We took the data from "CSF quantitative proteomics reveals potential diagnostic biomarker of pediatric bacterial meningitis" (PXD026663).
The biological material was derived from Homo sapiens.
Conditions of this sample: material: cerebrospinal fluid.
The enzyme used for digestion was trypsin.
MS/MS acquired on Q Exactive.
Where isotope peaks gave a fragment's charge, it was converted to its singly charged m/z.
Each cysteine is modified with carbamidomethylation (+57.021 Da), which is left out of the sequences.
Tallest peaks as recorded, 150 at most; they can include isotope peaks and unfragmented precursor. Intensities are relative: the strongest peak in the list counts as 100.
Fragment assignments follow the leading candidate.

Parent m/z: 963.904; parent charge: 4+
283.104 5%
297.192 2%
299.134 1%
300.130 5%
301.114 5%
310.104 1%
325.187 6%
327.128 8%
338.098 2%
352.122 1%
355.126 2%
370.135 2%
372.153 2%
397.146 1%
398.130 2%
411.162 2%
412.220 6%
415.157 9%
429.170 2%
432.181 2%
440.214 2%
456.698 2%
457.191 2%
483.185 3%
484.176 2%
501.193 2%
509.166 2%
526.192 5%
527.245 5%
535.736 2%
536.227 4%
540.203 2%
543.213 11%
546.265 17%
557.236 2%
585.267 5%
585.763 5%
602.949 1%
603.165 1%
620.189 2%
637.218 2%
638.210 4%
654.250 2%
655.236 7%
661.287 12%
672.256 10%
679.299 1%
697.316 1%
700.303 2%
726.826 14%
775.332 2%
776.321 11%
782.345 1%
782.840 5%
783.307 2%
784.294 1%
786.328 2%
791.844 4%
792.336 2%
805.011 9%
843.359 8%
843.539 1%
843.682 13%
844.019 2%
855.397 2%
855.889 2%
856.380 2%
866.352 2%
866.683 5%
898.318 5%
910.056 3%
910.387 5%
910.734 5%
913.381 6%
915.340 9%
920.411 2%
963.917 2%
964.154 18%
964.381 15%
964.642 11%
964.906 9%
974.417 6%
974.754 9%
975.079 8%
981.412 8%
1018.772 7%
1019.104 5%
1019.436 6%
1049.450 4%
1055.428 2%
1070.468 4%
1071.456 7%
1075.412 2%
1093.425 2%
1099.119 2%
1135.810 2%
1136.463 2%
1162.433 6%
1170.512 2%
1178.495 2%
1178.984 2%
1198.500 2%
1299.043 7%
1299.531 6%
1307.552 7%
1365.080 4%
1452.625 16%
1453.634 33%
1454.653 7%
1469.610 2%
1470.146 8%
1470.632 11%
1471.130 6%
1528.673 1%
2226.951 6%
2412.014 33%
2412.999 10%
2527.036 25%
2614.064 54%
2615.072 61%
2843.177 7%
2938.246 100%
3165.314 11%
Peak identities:
ion	m/z
y4	546.27
y5	661.29
y6	776.32
y7	913.38
y7++	457.19
y9	1071.46
y9++	536.23
y10	1170.51
y10++	585.76
y13	1453.63
y14++	791.84
y16++	920.41
y18++	1049.45
y19	2226.95
y20++	1178.50
y21+++	805.01
y22	2527.04
y23	2614.06
y23++	1307.55
y26	2938.25
y26++	1469.61
b3	301.11
b4	415.16
b5	543.21
b6	672.26
b8	915.34
y14-H2O++	782.84
y21-NH3++	1198.50
y23-NH3++	1299.04
b3-H2O	283.10
b4-H2O	397.15
b4-NH3	398.13
b5-NH3	526.19
b6-H2O	654.25
b6-NH3	655.24
b8-NH3	898.32
internal QGN	300.13
internal PNI	325.19
internal DPN	327.13
internal NQE	372.15
internal GTHN(deam)	411.16
internal PNIS	412.22
internal GNQE	429.17
internal DPNI	440.21
internal QEQD	501.19
y23 13C	2615.07
Leading candidate: DQGNQEQDPNISNGEEEEEKEPGEVGTHN(deam)DNQER, probability 95%
Modified residues: deamidation on N29
Monoisotopic mass: 3851.5862 Da
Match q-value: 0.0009
Source protein: SPARC-like protein 1 (SPARCL1, Q14515)
Location: 187-220
Observed mass: 3851.587 Da
Residues whose order the peaks leave open: D1-G3, Q7-D8, P9-I11, E19-K20, P22-E24, G26-T27, N31-R34